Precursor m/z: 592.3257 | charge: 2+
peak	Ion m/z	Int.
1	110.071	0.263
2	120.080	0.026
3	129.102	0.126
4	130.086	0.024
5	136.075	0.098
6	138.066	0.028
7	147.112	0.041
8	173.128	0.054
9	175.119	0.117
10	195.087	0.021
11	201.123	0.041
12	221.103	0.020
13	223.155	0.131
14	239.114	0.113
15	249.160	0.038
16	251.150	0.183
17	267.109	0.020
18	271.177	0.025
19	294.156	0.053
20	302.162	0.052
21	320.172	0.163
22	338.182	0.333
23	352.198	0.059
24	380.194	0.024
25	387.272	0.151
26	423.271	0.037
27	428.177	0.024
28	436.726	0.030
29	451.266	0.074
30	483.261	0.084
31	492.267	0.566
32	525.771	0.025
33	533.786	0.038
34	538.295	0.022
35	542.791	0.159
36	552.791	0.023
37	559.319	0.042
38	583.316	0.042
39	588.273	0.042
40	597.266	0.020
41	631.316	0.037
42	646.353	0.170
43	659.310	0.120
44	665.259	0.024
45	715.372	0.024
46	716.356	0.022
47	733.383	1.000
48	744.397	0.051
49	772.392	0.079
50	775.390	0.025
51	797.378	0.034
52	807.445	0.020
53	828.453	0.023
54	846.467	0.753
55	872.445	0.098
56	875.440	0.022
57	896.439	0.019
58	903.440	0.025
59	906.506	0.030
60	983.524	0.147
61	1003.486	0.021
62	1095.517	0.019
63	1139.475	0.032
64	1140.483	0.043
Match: VTHLSSGDVLR - 0.99
Elemental formula: C50H86N16O17 | Calculated mass: 1182.6357 Da | Precursor mass error: +1.0 ppm | Share of listed intensity explained: 78% | Cleavages seen: 9 of 10 | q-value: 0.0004 | Measured neutral mass: 1182.637 Da | Residues the ladder does not order: G7-D8
Peaks accounted for: [(175.119, "y1"), (387.272, "y3"), (559.319, "y5"), (646.353, "y6"), (733.383, "y7"), (846.467, "y8"), (983.524, "y9"), (492.267, "y9++"), (542.791, "y10++"), (201.123, "b2"), (338.182, "b3"), (451.266, "b4"), (538.295, "b5"), (797.378, "b8"), (896.439, "b9"), (271.177, "y2-NH3"), (715.372, "y7-H2O"), (716.356, "y7-NH3"), (828.453, "y8-H2O"), (483.261, "y9-H2O++"), (533.786, "y10-H2O++"), (320.172, "b3-H2O"), (173.128, "a2"), (423.271, "a4"), (583.316, "precursor-H2O++"), (221.103, "int(TH-H2O)"), (223.155, "int(HL-CO)"), (239.114, "int(TH)"), (251.150, "int(HL)"), (352.198, "int(THL)"), (110.071, "immonium H")]

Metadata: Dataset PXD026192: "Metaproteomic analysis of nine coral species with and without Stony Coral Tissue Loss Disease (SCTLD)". Sample conditions: organism: Meandrina meandrites; material: coral nubbin (tissue with skeleton). Digestion was done with trypsin. MS used: Orbitrap Fusion Lumos.